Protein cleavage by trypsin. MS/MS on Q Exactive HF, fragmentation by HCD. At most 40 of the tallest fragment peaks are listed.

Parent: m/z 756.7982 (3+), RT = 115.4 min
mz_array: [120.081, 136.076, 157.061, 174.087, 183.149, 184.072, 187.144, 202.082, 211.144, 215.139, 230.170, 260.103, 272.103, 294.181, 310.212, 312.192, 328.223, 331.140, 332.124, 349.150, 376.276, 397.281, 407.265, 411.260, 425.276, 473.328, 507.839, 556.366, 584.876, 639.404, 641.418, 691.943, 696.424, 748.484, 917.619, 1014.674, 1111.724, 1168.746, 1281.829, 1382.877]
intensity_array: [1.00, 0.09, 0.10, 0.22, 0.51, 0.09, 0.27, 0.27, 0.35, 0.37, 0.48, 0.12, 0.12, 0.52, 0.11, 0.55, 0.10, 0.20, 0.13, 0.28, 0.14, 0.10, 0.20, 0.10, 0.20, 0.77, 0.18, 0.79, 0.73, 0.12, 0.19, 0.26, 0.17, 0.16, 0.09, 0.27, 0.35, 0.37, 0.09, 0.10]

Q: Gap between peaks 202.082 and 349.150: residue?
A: Gap of 147.068 observed, consistent with residue mass 147.068 for phenylalanine (F).

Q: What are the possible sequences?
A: NSFPITIITLGPPSK[TMT6plex]PK[TMT6plex]
P(correct): 99%

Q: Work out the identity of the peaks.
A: imm. F (120.081); a(2) (174.087); PI-28 internal (183.149); b(2)-18 (184.072); IT-28 internal (187.144); b(2) (202.082); PI internal (211.144); IT internal (215.139); cleaved tag (230.170); PIT-18 internal (294.181); ITI-18 internal (310.212); PIT internal (312.192); ITI internal (328.223); b(3)-18 (331.140); b(3)-17 (332.124); b(3) (349.150); y(1) (376.276); PITI internal (425.276); y(2) (473.328); y(5)^2 (507.839); y(6)^2 (556.366); y(7)^2 (584.876); PPSK[TMT6plex] internal (639.404); y(8)^2 (641.418); y(9)^2 (691.943); y(10)^2 (748.484); y(4) (917.619); y(5) (1014.674); y(6) (1111.724); y(7) (1168.746); y(8) (1281.829); y(9) (1382.877)

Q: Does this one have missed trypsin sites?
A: No missed cleavages.

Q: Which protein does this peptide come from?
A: Titin (Ttn, A2ASS6), residues 29434 to 29450.

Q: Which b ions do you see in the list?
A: b2 and b3.

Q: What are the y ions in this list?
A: y1, y2, y4, y5, y6, y7, y8, y9 and y10.